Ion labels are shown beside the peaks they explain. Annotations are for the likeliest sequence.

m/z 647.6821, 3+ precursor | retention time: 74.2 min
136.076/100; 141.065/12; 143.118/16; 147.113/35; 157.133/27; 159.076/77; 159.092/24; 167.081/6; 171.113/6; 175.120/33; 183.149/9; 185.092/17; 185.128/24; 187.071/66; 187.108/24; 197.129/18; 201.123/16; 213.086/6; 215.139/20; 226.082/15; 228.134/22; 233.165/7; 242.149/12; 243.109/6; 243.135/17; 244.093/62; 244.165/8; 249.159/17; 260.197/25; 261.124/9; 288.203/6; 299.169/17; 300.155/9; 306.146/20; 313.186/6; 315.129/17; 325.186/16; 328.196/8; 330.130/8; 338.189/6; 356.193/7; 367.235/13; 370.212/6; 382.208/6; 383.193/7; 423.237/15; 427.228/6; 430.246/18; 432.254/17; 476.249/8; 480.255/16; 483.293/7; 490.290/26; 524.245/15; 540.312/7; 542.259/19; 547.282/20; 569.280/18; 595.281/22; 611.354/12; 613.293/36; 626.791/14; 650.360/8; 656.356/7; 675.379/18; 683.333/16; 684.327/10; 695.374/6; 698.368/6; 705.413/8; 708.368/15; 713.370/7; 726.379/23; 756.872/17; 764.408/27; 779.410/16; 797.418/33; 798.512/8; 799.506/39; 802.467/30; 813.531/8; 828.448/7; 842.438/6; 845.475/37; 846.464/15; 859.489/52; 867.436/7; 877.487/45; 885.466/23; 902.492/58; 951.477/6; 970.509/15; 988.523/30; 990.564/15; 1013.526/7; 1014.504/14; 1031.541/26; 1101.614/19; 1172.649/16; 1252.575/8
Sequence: unidentified
Precursor neutral mass: 1940.024 Da

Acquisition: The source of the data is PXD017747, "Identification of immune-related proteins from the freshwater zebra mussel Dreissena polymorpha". Sample species: Dreissena polymorpha. Digested with trypsin. Instrument: Q Exactive HF.